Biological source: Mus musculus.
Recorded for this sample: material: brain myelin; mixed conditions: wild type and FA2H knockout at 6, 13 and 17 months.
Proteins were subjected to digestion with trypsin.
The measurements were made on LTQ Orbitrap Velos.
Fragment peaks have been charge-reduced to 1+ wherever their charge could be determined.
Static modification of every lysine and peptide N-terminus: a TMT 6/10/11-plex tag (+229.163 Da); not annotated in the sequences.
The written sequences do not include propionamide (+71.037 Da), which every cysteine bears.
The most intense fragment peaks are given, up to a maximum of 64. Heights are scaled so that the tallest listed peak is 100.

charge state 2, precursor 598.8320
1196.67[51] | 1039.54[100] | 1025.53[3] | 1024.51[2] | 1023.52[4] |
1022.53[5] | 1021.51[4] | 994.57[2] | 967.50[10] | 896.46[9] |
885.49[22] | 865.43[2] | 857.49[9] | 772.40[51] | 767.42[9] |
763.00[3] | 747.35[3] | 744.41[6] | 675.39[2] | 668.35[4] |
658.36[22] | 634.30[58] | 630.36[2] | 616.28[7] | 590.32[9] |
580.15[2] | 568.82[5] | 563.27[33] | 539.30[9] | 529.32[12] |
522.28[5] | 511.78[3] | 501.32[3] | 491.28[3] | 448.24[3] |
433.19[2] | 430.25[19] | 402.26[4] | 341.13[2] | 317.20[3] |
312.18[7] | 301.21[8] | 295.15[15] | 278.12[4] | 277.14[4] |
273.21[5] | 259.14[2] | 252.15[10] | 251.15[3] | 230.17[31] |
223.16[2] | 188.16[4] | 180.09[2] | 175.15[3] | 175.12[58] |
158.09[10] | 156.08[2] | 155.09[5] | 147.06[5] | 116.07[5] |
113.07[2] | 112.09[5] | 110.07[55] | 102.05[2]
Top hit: AEVENLHR (0.99)
Modifications: only the fixed ones
Formula: C48[13C]4H86N15[15N]O16
Monoisotopic mass: 1195.6512 Da
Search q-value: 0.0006
Source protein: Myelin-oligodendrocyte glycoprotein (Mog, Q61885)
Location: 187-194
Assignments:
| m/z | ion |
|---|---|
| 102.05 | Imm-E |
| 110.07 | Imm-H |
| 112.09 | Imm-R-NH3 |
| 158.09 | y1-NH3 |
| 175.12 | y1 |
| 223.16 | internal LH-CO |
| 230.17 | tag ion |
| 251.15 | internal LH |
| 273.21 | a1 |
| 295.15 | y2-NH3 |
| 301.21 | b1 |
| 312.18 | y2 |
| 402.26 | a2 |
| 430.25 | b2 |
| 501.32 | a3 |
| 522.28 | y4-NH3 |
| 529.32 | b3 |
| 539.30 | y4 |
| 590.32 | precursor-NH3^2+ |
| 658.36 | b4 |
| 668.35 | y5 |
| 744.41 | a5 |
| 767.42 | y6 |
| 772.40 | b5 |
| 857.49 | a6 |
| 885.49 | b6 |
| 896.46 | y7 |
| 1196.67 | precursor |